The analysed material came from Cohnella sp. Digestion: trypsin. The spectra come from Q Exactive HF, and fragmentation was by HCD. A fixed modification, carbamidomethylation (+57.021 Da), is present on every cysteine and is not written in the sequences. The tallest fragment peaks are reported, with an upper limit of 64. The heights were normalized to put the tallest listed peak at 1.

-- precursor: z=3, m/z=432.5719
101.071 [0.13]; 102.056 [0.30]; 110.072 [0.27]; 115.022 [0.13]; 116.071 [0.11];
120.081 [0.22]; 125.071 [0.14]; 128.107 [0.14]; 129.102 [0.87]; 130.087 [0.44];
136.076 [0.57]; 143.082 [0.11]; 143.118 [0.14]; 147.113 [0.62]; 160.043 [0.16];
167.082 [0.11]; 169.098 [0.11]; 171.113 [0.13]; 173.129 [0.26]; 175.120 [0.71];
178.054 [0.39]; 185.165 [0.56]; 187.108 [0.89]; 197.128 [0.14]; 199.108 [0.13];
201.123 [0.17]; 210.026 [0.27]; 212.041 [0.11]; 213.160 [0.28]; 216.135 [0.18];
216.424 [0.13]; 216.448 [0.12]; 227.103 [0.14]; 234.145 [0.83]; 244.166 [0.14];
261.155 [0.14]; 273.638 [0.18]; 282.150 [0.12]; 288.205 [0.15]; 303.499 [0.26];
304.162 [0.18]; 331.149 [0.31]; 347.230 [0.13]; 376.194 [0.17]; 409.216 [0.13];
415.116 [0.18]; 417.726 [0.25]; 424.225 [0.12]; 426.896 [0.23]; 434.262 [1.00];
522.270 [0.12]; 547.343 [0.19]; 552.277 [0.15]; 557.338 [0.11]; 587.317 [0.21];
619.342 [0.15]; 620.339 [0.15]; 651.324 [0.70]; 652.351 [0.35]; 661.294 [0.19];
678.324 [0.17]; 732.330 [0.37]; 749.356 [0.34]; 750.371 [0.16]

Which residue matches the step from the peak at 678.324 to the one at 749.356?
Observed 71.032, residue mass 71.037, matched to alanine (A).

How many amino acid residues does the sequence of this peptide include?
Its length is 11 residues.

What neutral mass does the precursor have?
Multiplying (m/z − 1.00728) by 3 gives a neutral mass of 1294.694 Da.

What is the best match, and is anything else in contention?
KRYDDAISISK (firm)

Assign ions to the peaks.
129.102 (y1-H2O), 130.087 (y1-NH3), 136.076 (imm. Y), 147.113 (y1), 216.135 (y2-H2O), 234.145 (y2), 273.638 (b4-NH3++), 282.150 (b4++), 331.149 (b5-NH3++), 347.230 (y3), 426.896 (p-NH3+++), 434.262 (y4), 547.343 (y5), 661.294 (b5-NH3), 678.324 (b5), 732.330 (b6-NH3), 749.356 (b6)

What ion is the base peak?
m/z 434.262 corresponds to y4, i.e. the last 4 residues (SISK), charge 1+.

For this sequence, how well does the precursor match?
With a calculated m/z of 432.5700, the error comes to +4.4 ppm.